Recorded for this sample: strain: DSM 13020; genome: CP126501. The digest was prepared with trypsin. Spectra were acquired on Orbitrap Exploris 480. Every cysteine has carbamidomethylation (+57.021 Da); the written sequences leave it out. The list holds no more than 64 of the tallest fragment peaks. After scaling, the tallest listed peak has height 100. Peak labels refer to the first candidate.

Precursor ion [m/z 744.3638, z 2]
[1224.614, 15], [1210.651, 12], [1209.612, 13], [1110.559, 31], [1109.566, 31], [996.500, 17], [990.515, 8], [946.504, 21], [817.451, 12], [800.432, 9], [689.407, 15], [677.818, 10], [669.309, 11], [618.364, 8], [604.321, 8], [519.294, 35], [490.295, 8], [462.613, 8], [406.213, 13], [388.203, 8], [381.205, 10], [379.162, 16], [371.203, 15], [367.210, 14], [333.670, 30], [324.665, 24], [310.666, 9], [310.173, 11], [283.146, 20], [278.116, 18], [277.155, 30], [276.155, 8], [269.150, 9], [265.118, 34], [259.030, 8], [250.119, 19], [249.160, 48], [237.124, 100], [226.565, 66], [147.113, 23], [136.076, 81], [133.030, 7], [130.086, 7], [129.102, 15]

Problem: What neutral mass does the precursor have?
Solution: (m/z − 1.00728) × 2 = 1486.713 Da.

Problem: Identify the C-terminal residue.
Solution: Lysine (K).

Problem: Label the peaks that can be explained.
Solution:
mz,ion
147.113,y1
406.213,y3
519.294,y4
618.364,y5
689.407,y6
817.451,y7
946.504,y8
1109.566,y9
265.118,b2
379.162,b3
129.102,y1-H2O
130.086,y1-NH3
388.203,y3-H2O
800.432,y7-NH3
237.124,a2
250.119,internal YN-CO
278.116,internal YN
136.076,imm Y

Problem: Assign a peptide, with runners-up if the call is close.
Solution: TYNYEQAVLQMK
Chance of being right: 0.99

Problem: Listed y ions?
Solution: y1, y3, y4, y5, y6, y7, y8 and y9.